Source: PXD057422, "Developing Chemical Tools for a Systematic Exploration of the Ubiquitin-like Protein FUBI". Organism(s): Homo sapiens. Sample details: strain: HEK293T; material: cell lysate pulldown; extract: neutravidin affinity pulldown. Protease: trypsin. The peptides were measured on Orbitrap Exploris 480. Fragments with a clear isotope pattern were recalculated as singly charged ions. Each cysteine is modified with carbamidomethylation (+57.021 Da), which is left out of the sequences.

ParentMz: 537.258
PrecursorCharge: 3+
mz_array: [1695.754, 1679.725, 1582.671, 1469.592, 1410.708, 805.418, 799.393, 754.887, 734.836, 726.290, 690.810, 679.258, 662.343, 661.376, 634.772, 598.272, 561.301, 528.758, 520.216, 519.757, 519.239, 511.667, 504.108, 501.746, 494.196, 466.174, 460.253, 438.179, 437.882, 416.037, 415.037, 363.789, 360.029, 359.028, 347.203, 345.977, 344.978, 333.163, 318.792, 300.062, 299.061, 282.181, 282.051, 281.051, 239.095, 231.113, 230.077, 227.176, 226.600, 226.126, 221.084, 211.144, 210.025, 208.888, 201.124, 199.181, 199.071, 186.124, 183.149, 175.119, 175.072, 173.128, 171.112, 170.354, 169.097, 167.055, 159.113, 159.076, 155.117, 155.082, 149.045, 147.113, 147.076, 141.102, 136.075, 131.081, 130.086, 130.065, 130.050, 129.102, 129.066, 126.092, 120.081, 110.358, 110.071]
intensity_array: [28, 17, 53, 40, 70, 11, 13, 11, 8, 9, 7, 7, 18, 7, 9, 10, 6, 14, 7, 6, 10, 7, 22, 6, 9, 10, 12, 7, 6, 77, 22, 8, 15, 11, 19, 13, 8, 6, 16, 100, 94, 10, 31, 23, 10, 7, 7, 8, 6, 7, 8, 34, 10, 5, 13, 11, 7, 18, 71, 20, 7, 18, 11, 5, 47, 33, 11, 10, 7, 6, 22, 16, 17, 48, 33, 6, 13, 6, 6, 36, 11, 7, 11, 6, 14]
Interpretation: unknown